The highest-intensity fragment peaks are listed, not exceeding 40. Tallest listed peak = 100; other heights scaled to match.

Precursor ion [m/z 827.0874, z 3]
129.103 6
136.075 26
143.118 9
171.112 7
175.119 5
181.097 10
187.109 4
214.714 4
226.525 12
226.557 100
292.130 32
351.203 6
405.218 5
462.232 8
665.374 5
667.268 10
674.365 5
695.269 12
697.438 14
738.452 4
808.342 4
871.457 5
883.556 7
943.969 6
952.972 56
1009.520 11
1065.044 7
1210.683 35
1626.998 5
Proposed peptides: {"AVYQIPTEDDHPTESVPLALQR": "highly likely, 90%"}
Modifications: none
Elemental formula: C109H171N29O37
Theoretical neutral mass: 2478.2391 Da
Mass error: +0.5 ppm
Matched intensity: 55%
Backbone bonds with an ion: 7 of 21
Observed mass: 2478.240 Da
Annotation:
ion	m/z
immonium Y	136.075
a(2)	143.118
b(2)	171.112
y(1)	175.119
SV internal	187.109
YQ internal	292.130
b(4)	462.232
y(12)-H2O^2+	665.374
y(12)^2+	674.365
y(6)	697.438
y(17)-H2O^2+	943.969
y(17)^2+	952.972
y(18)^2+	1009.520
y(19)-NH3^2+	1065.044
y(11)	1210.683

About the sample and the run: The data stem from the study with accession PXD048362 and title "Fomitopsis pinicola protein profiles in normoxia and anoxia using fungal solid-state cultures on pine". The sample under study is from Fomitopsis pinicola. Proteins were proteolysed with trypsin. The instrument used was Orbitrap Exploris 480.